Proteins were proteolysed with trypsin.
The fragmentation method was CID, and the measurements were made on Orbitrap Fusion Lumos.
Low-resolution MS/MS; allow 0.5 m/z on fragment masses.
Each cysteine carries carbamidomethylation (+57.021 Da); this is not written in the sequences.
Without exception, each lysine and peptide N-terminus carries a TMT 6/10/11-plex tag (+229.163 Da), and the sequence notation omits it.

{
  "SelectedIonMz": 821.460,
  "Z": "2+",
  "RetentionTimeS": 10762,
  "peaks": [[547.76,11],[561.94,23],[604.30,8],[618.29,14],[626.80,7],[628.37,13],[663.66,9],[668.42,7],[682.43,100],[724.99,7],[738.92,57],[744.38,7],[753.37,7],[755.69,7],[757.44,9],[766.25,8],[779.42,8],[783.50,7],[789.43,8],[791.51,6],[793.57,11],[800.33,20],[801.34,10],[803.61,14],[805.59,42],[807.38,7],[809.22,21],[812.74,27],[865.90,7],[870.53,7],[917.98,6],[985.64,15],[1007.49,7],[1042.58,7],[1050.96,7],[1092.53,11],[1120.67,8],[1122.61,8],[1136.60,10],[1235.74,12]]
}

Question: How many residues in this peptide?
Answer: 12 residues long.

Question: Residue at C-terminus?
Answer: The residue is phenylalanine (F).

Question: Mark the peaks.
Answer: [(682.43, "b10(2+)"), (738.92, "b11(2+)"), (812.74, "parent-H2O(2+)"), (561.94, "b8(2+)"), (985.64, "b7"), (1235.74, "b9"), (1122.61, "b8"), (870.53, "b6")]

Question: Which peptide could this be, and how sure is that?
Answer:
#1 ALVQTQDHLQLF	98%

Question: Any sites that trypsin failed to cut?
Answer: No site was missed.

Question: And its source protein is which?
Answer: ER membrane protein complex subunit 1 (Emc1, A0A8I5ZYA8), residues 421 to 432.

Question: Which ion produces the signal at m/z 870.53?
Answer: The peak at m/z 870.53 is assigned to b6, which represents the first 6 residues (ALVQTQ), charge 1+.

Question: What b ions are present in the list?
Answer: b6, b7, b8, b9, b10 and b11.